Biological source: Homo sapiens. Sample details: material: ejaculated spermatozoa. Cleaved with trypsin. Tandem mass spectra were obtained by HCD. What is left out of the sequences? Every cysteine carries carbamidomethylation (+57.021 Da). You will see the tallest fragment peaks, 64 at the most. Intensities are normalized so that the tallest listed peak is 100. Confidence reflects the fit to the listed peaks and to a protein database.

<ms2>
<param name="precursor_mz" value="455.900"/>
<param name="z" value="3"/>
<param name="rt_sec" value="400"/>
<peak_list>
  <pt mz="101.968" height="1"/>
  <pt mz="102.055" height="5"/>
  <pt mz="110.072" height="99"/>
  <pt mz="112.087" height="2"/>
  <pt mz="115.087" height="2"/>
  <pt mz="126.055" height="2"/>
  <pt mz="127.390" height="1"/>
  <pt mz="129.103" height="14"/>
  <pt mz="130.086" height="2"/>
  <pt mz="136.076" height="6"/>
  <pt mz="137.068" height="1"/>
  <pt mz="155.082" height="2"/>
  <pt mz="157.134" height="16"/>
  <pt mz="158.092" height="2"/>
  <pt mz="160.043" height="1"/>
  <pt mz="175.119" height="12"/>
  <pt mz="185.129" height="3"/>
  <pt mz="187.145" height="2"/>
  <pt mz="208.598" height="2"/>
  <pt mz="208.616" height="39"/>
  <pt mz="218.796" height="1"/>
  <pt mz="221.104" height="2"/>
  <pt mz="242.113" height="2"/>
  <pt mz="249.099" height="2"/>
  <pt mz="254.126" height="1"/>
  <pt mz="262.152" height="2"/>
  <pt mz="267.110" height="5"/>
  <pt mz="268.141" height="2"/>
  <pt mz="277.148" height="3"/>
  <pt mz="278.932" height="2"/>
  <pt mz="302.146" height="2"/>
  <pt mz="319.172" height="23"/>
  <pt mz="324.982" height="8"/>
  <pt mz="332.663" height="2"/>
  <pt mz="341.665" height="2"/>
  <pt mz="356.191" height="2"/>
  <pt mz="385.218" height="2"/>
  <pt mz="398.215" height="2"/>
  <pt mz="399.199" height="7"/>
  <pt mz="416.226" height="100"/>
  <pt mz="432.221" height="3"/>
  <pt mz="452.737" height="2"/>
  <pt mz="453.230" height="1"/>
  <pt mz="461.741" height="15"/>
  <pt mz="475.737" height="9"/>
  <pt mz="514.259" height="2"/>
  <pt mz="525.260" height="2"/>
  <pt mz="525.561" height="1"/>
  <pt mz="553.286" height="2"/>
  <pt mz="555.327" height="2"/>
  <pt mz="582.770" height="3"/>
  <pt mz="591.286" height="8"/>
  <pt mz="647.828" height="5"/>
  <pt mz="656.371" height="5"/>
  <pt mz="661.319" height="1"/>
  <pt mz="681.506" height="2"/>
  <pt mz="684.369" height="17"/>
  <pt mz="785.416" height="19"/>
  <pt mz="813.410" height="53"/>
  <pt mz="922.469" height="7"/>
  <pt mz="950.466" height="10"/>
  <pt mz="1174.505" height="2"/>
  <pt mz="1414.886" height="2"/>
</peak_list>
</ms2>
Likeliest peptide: ALDRVEEHPGSR, probability 99%
Modified residues: none | Molecular formula: C56H92N20O20 | Calculated mass: 1364.6797 Da | Backbone bonds with an ion: 9 of 11 | From protein: UBX domain-containing protein 11 (UBXN11, Q5T124) | Protein positions: 316-327
Annotated peaks: 102.055 immonium E; 110.072 immonium H; 112.087 immonium R-17; 155.082 internal PG; 157.134 a2; 158.092 y1-17; 175.119 y1; 185.129 b2; 208.616 y4^2; 242.113 internal PGS; 249.099 internal EH-18; 262.152 y2; 267.110 internal EH; 268.141 y5-18^2; 277.148 y5^2; 302.146 y3-17; 319.172 y3; 332.663 y6-18^2; 341.665 y6^2; 385.218 internal LDR; 398.215 y4-18; 399.199 y4-17; 416.226 y4; 432.221 y11^3; 475.737 b8^2; 514.259 internal RVEE; 525.260 y9-17^2; 553.286 y5; 555.327 b5; 582.770 y10-17^2; 591.286 y10^2; 647.828 y11^2; 656.371 a6; 684.369 b6; 785.416 a7; 813.410 b7; 922.469 a8; 950.466 b8